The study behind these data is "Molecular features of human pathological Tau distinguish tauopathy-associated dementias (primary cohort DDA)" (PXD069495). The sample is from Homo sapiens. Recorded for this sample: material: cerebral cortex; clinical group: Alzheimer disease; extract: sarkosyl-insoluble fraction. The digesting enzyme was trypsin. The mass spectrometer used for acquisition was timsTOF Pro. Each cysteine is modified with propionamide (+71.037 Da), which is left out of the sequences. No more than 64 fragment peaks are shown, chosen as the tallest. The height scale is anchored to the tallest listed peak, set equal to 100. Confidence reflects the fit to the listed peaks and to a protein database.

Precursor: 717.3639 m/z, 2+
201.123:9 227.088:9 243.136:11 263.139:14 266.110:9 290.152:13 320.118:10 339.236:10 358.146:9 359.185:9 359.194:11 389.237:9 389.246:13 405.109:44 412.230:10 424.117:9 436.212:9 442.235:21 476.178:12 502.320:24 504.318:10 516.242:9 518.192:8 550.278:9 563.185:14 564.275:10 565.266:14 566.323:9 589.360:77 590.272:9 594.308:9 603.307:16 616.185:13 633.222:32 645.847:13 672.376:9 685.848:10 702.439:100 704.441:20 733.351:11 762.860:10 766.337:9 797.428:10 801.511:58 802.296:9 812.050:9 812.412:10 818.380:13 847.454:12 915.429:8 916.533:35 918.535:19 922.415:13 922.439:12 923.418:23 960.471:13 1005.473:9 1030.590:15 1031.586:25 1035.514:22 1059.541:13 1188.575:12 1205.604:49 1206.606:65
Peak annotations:
- y3, 389.237
- y4, 502.320
- y5, 589.360
- y6, 702.439
- y7, 801.511
- y8, 916.533
- y10, 1205.604
- y10^2, 603.307
- b4, 518.192
- b5, 633.222
- y10-17, 1188.575
- y10-18^2, 594.308
- b5-17, 616.185
- a2, 201.123
- internal-CN(deam)D, 405.109
- y10 iso1, 1206.606
Call: DICN(deam)DVLSLLEK, near certain
Mods: deamidation on N4 | Chemical formula: C61H104N14O23S | Theoretical neutral mass: 1432.7119 Da | Precursor error: +0.9 ppm | Explained intensity: 49% | Bond coverage: 7 of 11 | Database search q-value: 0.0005 | Protein match: 14-3-3 protein zeta/delta (YWHAZ, P63104) | Position in protein: 92-103 | Taxon: Homo sapiens | Residues the ladder does not order: D1-I2, C3-N4, L10-K12